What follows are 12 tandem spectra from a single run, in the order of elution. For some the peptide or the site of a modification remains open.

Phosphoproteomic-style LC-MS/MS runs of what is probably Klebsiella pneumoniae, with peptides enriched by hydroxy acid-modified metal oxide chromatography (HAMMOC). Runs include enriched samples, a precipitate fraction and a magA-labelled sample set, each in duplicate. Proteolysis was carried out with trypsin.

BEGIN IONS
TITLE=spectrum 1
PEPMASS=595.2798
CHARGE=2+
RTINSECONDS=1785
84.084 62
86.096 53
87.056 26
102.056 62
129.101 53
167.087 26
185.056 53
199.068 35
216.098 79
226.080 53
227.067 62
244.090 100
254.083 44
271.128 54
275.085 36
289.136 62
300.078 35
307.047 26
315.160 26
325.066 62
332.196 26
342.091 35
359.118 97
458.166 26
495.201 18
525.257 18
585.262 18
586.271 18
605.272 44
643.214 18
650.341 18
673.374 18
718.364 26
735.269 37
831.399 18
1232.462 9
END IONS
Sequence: NEDILSNC(+57.02)KP (prob. 90%)
Modified residues: carbamidomethylation on C8
Error: +0.5 ppm
Intensity explained: 52%
Bond coverage: 4 of 9
Measured neutral mass: 1188.545 Da
Peaks accounted for: 86.096 = imm L/I, 87.056 = a1, 102.056 = imm E, 216.098 = a2, 226.080 = b2-H2O, 227.067 = b2-NH3, 244.090 = b2, 275.085 = int(NC(+57.02)), 289.136 = int(C(+57.02)K), 342.091 = b3-NH3, 359.118 = b3, 586.271 = p-H2O²⁺, 605.272 = y5, 718.364 = y6

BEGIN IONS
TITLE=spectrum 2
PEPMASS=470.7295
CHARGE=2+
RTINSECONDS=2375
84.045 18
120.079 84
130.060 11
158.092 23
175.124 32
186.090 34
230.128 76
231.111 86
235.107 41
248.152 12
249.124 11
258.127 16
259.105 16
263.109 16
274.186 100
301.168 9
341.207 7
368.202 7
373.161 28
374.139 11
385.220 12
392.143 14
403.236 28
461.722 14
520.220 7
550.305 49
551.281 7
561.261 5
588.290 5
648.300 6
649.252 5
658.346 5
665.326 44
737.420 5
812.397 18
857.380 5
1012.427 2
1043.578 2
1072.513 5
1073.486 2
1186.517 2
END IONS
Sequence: QFDFEVR (prob. 99%)
Modified residues: none
Error: -0.6 ppm
Intensity explained: 66%
Bond coverage: 6 of 6
Measured neutral mass: 939.444 Da
Peaks accounted for: 84.045 = imm E-H2O, 120.079 = imm F, 158.092 = y1-NH3, 175.124 = y1, 235.107 = int(FD-CO), 258.127 = b2-H2O, 259.105 = b2-NH3, 263.109 = int(FD), 274.186 = y2, 373.161 = b3-H2O, 374.139 = b3-NH3, 385.220 = y3-H2O, 392.143 = int(DFE), 403.236 = y3, 461.722 = p-H2O²⁺, 520.220 = b4-H2O, 550.305 = y4, 648.300 = y5-NH3, 649.252 = b5-H2O, 665.326 = y5, 812.397 = y6

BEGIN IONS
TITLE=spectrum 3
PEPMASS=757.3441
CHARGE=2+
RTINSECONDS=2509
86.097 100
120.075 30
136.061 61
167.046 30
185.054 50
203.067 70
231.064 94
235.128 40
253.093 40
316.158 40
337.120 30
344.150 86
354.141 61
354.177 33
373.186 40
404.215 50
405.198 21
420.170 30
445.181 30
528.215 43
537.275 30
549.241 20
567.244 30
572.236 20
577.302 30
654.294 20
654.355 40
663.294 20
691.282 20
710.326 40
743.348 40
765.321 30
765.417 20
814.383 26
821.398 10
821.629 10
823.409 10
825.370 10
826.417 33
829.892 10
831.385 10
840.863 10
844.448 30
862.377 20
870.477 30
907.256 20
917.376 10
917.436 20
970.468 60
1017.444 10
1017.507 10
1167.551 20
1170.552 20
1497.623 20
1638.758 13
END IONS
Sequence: DDLAEGVYNDQFK (prob. 90%)
Modified residues: none
Error: +0.3 ppm
Intensity explained: 30%
Bond coverage: 5 of 12
Measured neutral mass: 1512.674 Da
Peaks accounted for: 86.097 = imm L/I, 203.067 = a2, 231.064 = b2, 316.158 = a3, 344.150 = b3, 537.275 = y4, 814.383 = y6, 970.468 = y8, 1170.552 = y10

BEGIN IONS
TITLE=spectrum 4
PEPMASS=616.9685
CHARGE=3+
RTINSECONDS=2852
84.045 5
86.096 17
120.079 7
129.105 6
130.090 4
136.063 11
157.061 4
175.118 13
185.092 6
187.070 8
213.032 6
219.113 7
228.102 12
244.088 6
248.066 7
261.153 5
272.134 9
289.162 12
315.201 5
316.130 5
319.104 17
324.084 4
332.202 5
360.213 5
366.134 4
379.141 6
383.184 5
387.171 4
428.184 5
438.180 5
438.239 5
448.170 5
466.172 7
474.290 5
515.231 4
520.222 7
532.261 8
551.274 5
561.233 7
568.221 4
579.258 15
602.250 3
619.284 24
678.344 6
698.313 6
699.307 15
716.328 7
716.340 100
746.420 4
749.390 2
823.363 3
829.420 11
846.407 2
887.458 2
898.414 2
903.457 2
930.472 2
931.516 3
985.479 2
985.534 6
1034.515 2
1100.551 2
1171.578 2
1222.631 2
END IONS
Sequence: SC(+57.02)AFLVADGVIPSNENR (prob. 75%); or SC(+57.02)AFLVADGVLPSNENR (prob. 25%)
I/L variants: identical fragment masses.
Measured neutral mass: 1847.884 Da
Peaks accounted for for the leading candidate: 84.045 = imm E-H2O, 86.096 = imm L/I, 120.079 = imm F, 175.118 = y1, 185.092 = int(PS), 187.070 = int(AD), 219.113 = int(AF), 248.066 = b2, 272.134 = y2-NH3, 289.162 = y2, 319.104 = b3, 332.202 = int(AFL), 379.141 = int(C(+57.02)AF), 428.184 = int(PSNE), 438.180 = a4, 448.170 = b4-H2O, 466.172 = b4, 515.231 = y4-NH3, 532.261 = y4, 551.274 = a5, 561.233 = b5-H2O, 579.258 = b5, 602.250 = y5-NH3, 619.284 = y5, 678.344 = b6, 698.313 = y6-H2O, 699.307 = y6-NH3, 716.328 = y6, 749.390 = b7, 829.420 = y7, 846.407 = b8-H2O, 985.534 = y9, 1100.551 = y10, 1171.578 = y11

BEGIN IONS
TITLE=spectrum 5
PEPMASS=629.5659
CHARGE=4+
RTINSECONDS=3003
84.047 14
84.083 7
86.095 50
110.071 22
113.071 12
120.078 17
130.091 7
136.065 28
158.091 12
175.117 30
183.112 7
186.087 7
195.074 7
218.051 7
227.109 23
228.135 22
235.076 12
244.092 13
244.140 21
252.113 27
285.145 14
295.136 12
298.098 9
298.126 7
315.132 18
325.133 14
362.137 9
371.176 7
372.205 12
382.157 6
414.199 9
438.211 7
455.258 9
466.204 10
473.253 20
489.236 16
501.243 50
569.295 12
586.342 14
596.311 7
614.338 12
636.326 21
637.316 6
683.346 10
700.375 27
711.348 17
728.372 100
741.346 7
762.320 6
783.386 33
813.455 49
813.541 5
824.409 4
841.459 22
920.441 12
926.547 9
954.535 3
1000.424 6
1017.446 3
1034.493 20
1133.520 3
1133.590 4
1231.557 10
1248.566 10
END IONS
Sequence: SRQELNLLNAQDVNHFFANER (prob. 99%)
Modified residues: none
Error: -0.7 ppm
Intensity explained: 78%
Bond coverage: 15 of 20
Measured neutral mass: 2514.234 Da
Peaks accounted for: 84.047 = imm E-H2O, 86.095 = imm L/I, 110.071 = imm H, 120.078 = imm F, 158.091 = y1-NH3, 175.117 = y1, 186.087 = int(NA), 227.109 = b2-NH3, 228.135 = int(LN), 244.092 = int(QD), 244.140 = b2, 252.113 = int(NH), 315.132 = int(AQD), 372.205 = b3, 414.199 = int(AQDV), 455.258 = int(NLLN), 466.204 = int(DVNH), 473.253 = a4, 489.236 = y4, 501.243 = b4, 586.342 = a5, 596.311 = b5-H2O, 614.338 = b5, 636.326 = y5, 683.346 = b12-NH3²⁺, 700.375 = a6, 711.348 = b6-NH3, 728.372 = b6, 783.386 = y6, 813.455 = a7, 824.409 = b7-NH3, 841.459 = b7, 920.441 = y7, 926.547 = a8, 954.535 = b8, 1017.446 = y8-NH3, 1034.493 = y8, 1133.520 = y9, 1231.557 = y10-NH3, 1248.566 = y10

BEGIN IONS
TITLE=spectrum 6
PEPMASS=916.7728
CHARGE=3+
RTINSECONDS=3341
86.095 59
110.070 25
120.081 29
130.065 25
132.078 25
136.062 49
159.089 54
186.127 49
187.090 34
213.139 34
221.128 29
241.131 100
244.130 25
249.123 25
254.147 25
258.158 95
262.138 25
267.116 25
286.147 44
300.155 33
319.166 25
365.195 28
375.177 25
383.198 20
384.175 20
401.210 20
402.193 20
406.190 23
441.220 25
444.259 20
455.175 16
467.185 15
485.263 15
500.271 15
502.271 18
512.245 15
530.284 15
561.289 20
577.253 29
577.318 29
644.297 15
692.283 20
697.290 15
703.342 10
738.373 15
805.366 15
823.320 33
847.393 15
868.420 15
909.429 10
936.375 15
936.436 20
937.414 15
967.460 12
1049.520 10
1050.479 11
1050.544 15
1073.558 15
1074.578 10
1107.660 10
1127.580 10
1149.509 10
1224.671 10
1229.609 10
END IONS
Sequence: WVEGLTFIGESASGHQILMDGNSGDK (prob. 85%); or other (prob. 15%)
Modified residues: none
Error: +3.8 ppm
Intensity explained: 33%
Bond coverage: 7 of 25
Measured neutral mass: 2747.297 Da
Peaks accounted for: 86.095 = imm L/I, 110.070 = imm H, 120.081 = imm F, 159.089 = imm W, 244.130 = y2-H2O, 258.158 = a2, 262.138 = y2, 286.147 = b2, 300.155 = int(EGL), 319.166 = y3, 406.190 = y4, 577.253 = y6, 692.283 = y7, 823.320 = y8

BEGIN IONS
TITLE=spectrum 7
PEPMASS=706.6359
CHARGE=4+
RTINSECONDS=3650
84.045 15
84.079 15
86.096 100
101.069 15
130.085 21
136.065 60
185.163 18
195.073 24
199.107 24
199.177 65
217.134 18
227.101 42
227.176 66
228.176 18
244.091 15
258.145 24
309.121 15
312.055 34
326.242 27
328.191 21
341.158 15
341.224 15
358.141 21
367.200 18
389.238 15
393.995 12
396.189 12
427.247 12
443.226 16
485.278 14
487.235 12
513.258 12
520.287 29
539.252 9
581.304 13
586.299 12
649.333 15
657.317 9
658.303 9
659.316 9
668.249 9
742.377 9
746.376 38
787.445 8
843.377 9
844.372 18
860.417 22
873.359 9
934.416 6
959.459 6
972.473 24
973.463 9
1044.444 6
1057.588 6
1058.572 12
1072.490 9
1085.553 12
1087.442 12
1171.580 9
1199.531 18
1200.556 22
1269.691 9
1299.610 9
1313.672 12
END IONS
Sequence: IIVIDVSENREEQLVLINPEMLEK (prob. 90%)
Modified residues: none
Error: +1.6 ppm
Intensity explained: 45%
Bond coverage: 7 of 23
Measured neutral mass: 2822.514 Da
Peaks accounted for: 84.045 = imm E-H2O, 84.079 = imm K-NH3, 86.096 = imm L/I, 101.069 = imm Q, 130.085 = y1-NH3, 199.177 = a2, 227.176 = b2, 228.176 = b2+i, 258.145 = y2-H2O, 326.242 = b3, 328.191 = int(VID), 341.224 = int(QLV), 358.141 = int(PEM), 389.238 = y3, 520.287 = y4, 649.333 = y5, 746.376 = y6, 843.377 = y7-NH3, 860.417 = y7

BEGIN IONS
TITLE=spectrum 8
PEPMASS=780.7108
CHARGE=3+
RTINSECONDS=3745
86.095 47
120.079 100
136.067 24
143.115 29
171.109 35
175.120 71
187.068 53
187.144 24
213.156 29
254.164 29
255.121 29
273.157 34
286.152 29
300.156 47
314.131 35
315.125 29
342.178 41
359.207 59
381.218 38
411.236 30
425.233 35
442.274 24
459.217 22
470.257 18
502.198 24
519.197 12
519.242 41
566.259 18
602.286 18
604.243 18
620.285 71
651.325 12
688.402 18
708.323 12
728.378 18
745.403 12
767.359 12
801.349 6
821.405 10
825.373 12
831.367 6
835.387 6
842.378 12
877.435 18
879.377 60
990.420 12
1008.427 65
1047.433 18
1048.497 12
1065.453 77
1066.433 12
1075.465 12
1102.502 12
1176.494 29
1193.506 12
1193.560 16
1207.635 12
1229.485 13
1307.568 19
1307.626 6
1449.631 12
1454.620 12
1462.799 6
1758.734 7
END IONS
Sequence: AVEGLVLGFFNQGEVC(+57.02)TC(+57.02)PSR (prob. 99%)
Modified residues: carbamidomethylation on C16 and carbamidomethylation on C18
Error: +2.9 ppm
Intensity explained: 53%
Bond coverage: 13 of 20
Measured neutral mass: 2339.111 Da
Peaks accounted for: 86.095 = imm L/I, 120.079 = imm F, 143.115 = a2, 175.120 = y1, 213.156 = int(LV), 300.156 = b3, 342.178 = y3-NH3, 359.207 = y3, 442.274 = a5, 470.257 = b5, 519.242 = y4, 620.285 = y5, 801.349 = y13²⁺, 879.377 = y7, 990.420 = y8-H2O, 1008.427 = y8, 1047.433 = y9-H2O, 1065.453 = y9, 1176.494 = y10-NH3, 1193.506 = y10, 1307.568 = y11, 1454.620 = y12

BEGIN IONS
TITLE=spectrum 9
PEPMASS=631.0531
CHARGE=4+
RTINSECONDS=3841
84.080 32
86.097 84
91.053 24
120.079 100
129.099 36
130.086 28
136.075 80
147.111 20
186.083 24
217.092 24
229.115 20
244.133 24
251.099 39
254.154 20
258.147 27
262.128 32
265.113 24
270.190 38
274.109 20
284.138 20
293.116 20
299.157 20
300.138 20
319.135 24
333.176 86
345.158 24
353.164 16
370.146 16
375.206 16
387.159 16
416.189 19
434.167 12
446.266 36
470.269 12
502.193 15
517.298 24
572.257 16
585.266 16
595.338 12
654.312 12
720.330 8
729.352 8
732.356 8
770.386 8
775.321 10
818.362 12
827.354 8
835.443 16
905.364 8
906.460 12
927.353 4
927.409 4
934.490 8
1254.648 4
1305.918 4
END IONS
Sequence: GVLFNSGEFSGLDYEAGFNAIADK (prob. 90%)
Modified residues: none
Error: +1.0 ppm
Intensity explained: 57%
Bond coverage: 7 of 23
Measured neutral mass: 2520.183 Da
Peaks accounted for: 84.080 = imm K-NH3, 86.097 = imm L/I, 120.079 = imm F, 129.099 = a2, 130.086 = y1-NH3, 136.075 = imm Y, 147.111 = y1, 229.115 = int(LD), 244.133 = y2-H2O, 258.147 = int(SGL), 270.190 = b3, 293.116 = int(YE), 319.135 = int(GFN), 333.176 = y3, 375.206 = int(LFN), 446.266 = y4, 517.298 = y5, 835.443 = y8, 906.460 = y9

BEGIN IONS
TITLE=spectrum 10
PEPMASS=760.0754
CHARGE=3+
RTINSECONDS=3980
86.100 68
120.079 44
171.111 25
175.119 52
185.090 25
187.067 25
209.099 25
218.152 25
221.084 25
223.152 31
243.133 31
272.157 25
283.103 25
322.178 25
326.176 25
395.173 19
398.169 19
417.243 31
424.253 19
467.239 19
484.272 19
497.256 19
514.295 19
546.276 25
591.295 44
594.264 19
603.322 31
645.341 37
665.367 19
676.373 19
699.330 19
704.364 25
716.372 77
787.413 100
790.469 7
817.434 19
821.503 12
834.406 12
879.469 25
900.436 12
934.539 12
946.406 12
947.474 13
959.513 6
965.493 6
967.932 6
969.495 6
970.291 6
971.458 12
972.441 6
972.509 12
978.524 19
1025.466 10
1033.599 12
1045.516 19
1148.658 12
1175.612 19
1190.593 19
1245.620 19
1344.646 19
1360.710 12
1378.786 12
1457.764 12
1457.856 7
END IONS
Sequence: VAVTELAHIVDETLAANNLER (prob. 99%)
Modified residues: none
Error: +3.5 ppm
Intensity explained: 35%
Bond coverage: 10 of 20
Measured neutral mass: 2277.204 Da
Peaks accounted for: 171.111 = b2, 175.119 = y1, 272.157 = int(AVT), 417.243 = y3, 645.341 = y5, 699.330 = y6-NH3, 716.372 = y6, 787.413 = y7, 817.434 = b16²⁺, 934.539 = b9, 1033.599 = b10, 1045.516 = y19-H2O²⁺, 1148.658 = b11, 1245.620 = y11, 1344.646 = y12, 1360.710 = b13-H2O, 1457.764 = y13

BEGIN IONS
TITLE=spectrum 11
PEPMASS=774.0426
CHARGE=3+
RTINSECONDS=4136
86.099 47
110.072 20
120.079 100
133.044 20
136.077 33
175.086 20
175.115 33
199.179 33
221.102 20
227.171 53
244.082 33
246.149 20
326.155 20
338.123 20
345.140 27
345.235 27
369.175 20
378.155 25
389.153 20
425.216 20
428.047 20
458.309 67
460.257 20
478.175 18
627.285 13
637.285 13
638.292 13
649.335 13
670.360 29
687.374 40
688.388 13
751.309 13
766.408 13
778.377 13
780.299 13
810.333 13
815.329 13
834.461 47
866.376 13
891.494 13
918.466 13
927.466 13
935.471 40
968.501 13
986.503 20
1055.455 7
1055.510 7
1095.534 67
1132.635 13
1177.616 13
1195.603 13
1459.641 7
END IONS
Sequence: LLMASDAGYGFVC(+57.02)TFNDLVAR (prob. 90%)
Modified residues: carbamidomethylation on C13
Error: +1.4 ppm
Intensity explained: 57%
Bond coverage: 9 of 20
Measured neutral mass: 2319.106 Da
Peaks accounted for: 86.099 = imm L/I, 120.079 = imm F, 133.044 = imm C(cam), 136.077 = imm Y, 175.115 = y1, 199.179 = a2, 227.171 = b2, 246.149 = y2, 345.140 = int(ASDA), 345.235 = y3, 458.309 = y4, 670.360 = y6-NH3, 687.374 = y6, 688.388 = y6+i, 834.461 = y7, 918.466 = y8-NH3, 935.471 = y8, 1095.534 = y9

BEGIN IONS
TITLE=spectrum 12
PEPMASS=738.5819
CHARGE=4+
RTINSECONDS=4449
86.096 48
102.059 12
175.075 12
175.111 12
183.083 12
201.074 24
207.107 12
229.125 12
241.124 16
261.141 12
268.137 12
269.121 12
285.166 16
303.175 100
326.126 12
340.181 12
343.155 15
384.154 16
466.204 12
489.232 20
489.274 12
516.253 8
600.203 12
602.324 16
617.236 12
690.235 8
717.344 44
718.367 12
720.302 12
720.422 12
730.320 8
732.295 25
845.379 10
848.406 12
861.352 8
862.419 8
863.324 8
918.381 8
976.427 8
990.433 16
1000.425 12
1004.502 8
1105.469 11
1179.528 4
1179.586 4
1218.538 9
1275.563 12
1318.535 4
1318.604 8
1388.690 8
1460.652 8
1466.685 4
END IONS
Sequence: DSGQNDLIDEDTRDMLEGVMDIADQR (prob. 90%)
Modified residues: none
Error: +2.2 ppm
Intensity explained: 43%
Bond coverage: 8 of 25
Measured neutral mass: 2950.298 Da
Peaks accounted for: 86.096 = imm L/I, 102.059 = imm E, 175.075 = a2, 285.166 = y2-H2O, 303.175 = y2, 489.232 = y4, 600.203 = b6-NH3, 602.324 = y5, 617.236 = b6, 717.344 = y6, 730.320 = b7, 848.406 = y7, 1004.502 = y9